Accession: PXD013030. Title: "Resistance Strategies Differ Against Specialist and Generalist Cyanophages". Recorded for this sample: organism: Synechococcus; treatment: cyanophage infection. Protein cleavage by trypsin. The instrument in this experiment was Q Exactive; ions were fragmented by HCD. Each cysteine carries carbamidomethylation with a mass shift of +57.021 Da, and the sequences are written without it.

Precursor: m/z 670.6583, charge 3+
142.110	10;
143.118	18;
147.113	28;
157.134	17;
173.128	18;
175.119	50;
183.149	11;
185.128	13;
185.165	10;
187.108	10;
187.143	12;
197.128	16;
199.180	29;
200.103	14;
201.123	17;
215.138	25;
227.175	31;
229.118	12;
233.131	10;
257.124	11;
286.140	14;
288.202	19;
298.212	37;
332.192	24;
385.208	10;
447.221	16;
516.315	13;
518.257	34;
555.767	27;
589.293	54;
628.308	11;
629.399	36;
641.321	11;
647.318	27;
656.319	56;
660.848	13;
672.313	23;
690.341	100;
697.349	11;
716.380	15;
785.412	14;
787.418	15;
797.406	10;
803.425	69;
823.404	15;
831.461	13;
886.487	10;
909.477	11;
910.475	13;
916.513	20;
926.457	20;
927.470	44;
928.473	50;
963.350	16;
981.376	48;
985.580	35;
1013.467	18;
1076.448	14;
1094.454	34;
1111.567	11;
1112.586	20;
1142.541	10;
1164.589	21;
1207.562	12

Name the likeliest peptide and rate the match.
TGYTGEDGAELLLTAADGQK, probability 99%

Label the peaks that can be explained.
147.113 → y1
332.192 → y3
447.221 → y4
518.257 → y5
589.293 → y6
690.341 → y7
785.412 → y8-H2O
803.425 → y8
916.513 → y9
926.457 → y18++
981.376 → b10
1076.448 → b11-H2O
1094.454 → b11

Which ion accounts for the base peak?
m/z 690.341 corresponds to y7, i.e. the last 7 residues (TAADGQK), charge 1+.